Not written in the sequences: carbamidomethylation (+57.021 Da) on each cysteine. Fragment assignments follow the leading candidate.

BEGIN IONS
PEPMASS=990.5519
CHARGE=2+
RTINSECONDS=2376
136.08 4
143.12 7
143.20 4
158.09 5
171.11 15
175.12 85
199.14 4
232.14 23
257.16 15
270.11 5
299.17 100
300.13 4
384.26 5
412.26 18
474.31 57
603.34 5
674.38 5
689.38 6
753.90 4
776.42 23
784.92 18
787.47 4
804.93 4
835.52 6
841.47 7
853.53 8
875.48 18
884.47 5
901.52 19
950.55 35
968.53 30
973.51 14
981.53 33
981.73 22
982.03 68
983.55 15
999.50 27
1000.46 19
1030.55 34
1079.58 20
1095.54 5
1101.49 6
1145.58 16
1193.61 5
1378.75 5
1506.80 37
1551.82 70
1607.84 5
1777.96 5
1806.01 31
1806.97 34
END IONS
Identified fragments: 175.12 y1 +R, 474.31 y4 +TVV, 603.34 y5 +E, 674.38 y6 +A, 787.47 y7 +L, 901.52 y8 +N, 1030.55 y9 +E, 1145.58 y10 +D, 784.92 y14^2, 841.47 y15^2 +L, 171.11 b2 +AV, 299.17 b3 +Q, 412.26 b4 +L, 835.52 b8, 950.55 b9 +D, 1079.58 b10 +E, 689.38 b13^2 +NLA, 1506.80 b14 +E, 753.90 b14^2, 1607.84 b15 +T, 158.09 y1-NH3, 257.16 y2-NH3, 1551.82 y14-NH3, 776.42 y14-NH3^2, 143.12 a2, 384.26 a4, 981.53 precursor-H2O^2, 982.03 precursor-NH3^2
Best hit: AVQLPAVRDENLAETVVR, probability 99%
Formula: C85H146N26O28
Calculated monoisotopic mass: 1979.0800 Da
Precursor mass error: +4.7 ppm
Bonds covered: 12 of 17

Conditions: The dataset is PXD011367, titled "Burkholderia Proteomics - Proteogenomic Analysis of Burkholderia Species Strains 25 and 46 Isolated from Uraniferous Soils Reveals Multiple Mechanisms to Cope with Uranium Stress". Derived from Burkholderia sp. H5.7(2011). Conditions of this sample: strain: SRS-46; genome: SAMN08567954; material: cells; treatment: untreated (no uranium); dose: 0 µM uranium; time: 1 day; medium: 4 M medium with 0.04% yeast extract. Enzyme used for proteolysis: trypsin. Source instrument: Q Exactive.